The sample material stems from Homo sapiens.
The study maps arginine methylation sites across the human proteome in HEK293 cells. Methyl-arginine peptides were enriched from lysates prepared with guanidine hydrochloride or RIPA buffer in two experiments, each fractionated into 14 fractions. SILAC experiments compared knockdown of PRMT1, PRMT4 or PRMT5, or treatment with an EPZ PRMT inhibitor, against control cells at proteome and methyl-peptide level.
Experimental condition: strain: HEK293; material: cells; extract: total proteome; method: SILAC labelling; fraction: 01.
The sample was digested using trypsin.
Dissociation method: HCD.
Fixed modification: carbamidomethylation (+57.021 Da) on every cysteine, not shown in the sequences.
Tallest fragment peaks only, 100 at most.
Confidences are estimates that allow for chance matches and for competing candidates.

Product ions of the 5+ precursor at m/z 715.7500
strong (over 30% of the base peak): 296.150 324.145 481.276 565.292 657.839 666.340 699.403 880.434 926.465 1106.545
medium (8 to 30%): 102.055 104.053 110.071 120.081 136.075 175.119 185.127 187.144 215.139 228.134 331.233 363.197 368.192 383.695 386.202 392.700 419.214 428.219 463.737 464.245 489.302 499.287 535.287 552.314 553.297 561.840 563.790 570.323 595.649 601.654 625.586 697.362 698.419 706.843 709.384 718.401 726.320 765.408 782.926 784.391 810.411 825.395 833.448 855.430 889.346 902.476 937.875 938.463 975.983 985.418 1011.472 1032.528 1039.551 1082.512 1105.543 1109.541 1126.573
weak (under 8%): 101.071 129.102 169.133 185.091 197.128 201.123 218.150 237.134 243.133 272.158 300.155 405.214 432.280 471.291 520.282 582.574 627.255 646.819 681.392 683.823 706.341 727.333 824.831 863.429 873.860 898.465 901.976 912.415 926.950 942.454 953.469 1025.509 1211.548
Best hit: TERPVNSAALSPNYDHVVLGGGQEAMDVTTTSTR picked at isotope +1, very likely, 90%
Modifications: none
Protein: Eukaryotic translation initiation factor 3 subunit I (EIF3I, Q13347)
Position in protein: 228-261
Organism: Homo sapiens
Observed mass: 3573.714 Da (M+1 peak)
Fragment ions: 101.07: imm Q | 102.06: imm E | 104.05: imm M | 110.07: imm H | 136.08: imm Y | 175.12: y1 | 228.13: internal LGG | 272.16: internal ALS | 363.20: y3 | 383.70: b7-H2O++ | 392.70: b7++ | 419.21: b8-H2O++ | 428.22: b8++ | 463.74: b9++ | 464.25: y4 | 520.28: b10++ | 563.79: b11++ | 565.29: y5 | 627.26: internal PNYDH | 666.34: y6 | 697.36: b6 | 726.32: internal PNYDHV | 727.33: y14++ | 765.41: y7 | 784.39: b7 | 855.43: b8 | 880.43: y8 | 926.47: b9 | 975.98: b18++ | 1011.47: y9 | 1032.53: b19++ | 1039.55: b10 | 1082.51: y10 | 1126.57: b11 | 1211.55: y11